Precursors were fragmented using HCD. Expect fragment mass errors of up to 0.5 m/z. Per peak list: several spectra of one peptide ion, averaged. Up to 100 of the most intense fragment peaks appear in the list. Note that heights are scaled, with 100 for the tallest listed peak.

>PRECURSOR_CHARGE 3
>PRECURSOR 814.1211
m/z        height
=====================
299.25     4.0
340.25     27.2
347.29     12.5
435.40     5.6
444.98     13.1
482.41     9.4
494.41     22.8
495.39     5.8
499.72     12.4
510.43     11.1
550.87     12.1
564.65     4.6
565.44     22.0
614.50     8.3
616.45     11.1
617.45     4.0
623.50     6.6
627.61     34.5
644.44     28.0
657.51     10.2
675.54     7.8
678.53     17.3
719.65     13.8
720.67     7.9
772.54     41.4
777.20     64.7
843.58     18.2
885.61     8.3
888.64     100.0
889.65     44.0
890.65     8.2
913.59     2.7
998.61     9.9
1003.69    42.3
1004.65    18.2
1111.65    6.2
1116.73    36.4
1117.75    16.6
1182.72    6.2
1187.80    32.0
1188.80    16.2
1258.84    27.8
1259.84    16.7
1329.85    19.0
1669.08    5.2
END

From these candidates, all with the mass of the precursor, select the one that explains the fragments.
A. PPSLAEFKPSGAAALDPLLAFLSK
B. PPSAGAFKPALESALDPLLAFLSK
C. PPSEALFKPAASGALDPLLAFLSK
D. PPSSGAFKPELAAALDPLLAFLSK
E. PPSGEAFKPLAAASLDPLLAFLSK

Answer: D

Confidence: 0.99
Peak labels:
y8 888.64
b16++ 777.20
y8 isotope 889.65
y9 1003.69
b8 772.54
y10 1116.73
b13++ 627.61
y11 1187.80
b7 644.44
y12 1258.84
y4 494.41
y5 565.44
y13 1329.85
y9 isotope 1004.65
y6 678.53
y12 isotope 1259.84
y10 isotope 1117.75
y11 isotope 1188.80
b15++ 719.65
y8++ 444.98
y3 347.29
b10++ 499.72
a7 616.45
b10 998.61
b11 1111.65
b12 1182.72
y4 isotope 495.39
b9++ 435.40
y16 1669.08